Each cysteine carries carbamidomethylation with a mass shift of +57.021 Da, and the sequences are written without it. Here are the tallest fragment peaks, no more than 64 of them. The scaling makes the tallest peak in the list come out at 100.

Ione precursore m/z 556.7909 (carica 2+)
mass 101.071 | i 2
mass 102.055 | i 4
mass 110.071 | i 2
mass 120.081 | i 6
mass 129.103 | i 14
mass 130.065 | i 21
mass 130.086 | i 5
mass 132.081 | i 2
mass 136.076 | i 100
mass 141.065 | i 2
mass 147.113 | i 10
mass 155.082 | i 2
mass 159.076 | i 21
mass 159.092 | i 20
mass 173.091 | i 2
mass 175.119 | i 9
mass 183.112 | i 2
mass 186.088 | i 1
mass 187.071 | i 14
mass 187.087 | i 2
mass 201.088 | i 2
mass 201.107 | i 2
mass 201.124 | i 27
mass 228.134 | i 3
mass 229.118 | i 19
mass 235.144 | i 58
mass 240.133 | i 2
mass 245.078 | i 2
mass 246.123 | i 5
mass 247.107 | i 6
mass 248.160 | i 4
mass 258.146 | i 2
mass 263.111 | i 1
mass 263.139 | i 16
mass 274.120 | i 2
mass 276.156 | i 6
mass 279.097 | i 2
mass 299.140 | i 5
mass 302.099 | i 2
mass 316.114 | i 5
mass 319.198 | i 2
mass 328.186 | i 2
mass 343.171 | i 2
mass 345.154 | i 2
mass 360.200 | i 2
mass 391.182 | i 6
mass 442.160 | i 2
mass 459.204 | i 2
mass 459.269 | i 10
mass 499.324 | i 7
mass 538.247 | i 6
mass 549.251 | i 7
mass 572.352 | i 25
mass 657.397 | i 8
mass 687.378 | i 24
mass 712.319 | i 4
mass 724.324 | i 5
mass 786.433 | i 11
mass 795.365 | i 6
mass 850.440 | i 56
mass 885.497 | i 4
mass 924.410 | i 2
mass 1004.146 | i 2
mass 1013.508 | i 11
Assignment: VYYDLVNAR
Posterior probability: 99%
Not ruled out: none in contention
Formula: C51H77N13O15
Monoisotopic mass: 1111.5662 Da
Error: +0.9 ppm
Explained intensity: 60%
Precursor neutral mass: 1111.567 Da
Order taken from the database: N7-A8
Assignments:
136.076,imm Y
175.119,y1
186.088,int(NA)
201.124,int(DL-CO)
229.118,int(DL)
235.144,a2
263.139,b2
279.097,int(YD)
328.186,int(DLV)
343.171,y3-NH3
360.200,y3
442.160,int(YYD)
459.269,y4
572.352,y5
687.378,y6
850.440,y7
1013.508,y8

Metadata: enzyme=trypsin. Run on Q Exactive HF, fragmented with HCD.